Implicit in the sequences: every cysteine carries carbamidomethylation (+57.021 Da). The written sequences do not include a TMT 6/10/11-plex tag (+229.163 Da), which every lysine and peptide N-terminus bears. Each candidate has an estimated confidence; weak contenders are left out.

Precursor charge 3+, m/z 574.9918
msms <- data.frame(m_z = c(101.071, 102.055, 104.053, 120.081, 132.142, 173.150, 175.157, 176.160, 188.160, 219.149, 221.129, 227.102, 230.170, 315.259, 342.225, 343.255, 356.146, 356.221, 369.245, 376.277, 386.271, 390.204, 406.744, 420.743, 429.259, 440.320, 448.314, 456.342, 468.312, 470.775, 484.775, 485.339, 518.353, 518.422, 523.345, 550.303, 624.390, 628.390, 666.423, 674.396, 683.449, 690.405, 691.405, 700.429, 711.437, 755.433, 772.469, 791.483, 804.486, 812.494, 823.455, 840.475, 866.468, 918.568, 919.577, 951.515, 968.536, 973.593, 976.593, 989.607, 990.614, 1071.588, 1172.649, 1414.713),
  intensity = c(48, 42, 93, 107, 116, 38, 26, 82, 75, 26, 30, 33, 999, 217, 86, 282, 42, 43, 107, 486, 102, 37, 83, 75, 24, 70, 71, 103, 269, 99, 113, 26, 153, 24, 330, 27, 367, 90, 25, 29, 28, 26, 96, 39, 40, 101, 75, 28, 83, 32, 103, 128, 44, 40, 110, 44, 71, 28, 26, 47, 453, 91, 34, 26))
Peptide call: RVPEEQMTFK (prob. 99%)
Modified residues: only the fixed ones | Monoisotopic mass: 1721.9540 Da | Mass error: -0.3 ppm | Explained intensity: 53% | Taxon: Homo sapiens | Measured neutral mass: 1721.954 Da
Peak annotations:
| m/z | ion |
|---|---|
| 101.071 | imm(Q) |
| 102.055 | imm(E) |
| 104.053 | imm(M) |
| 120.081 | imm(F) |
| 230.170 | cleaved tag |
| 356.146 | PEE internal |
| 356.221 | b4++ |
| 376.277 | y1 |
| 386.271 | b1 |
| 420.743 | b5++ |
| 468.312 | b2-NH3 |
| 484.775 | b6++ |
| 485.339 | b2 |
| 523.345 | y2 |
| 624.390 | y3 |
| 711.437 | b4 |
| 755.433 | y4 |
| 823.455 | b5-NH3 |
| 840.475 | b5 |
| 866.468 | y5-NH3 |
| 951.515 | b6-NH3 |
| 968.536 | b6 |

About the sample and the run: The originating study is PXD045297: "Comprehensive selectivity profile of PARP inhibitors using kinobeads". The sample derives from Homo sapiens. Lysate mix (HEK293, K-562, placenta, HepG2) incubated with kinobeads and inhibitor dose series (30 uM start, 5-fold dilution); TMT labelled, no offline fractionation, Orbitrap LC-MS/MS. Recorded for this sample: material: lysate mix of HEK293, K-562, HepG2 cells and placenta; method: kinobeads pull-down, TMT labelled. Peptides were generated by digestion with trypsin.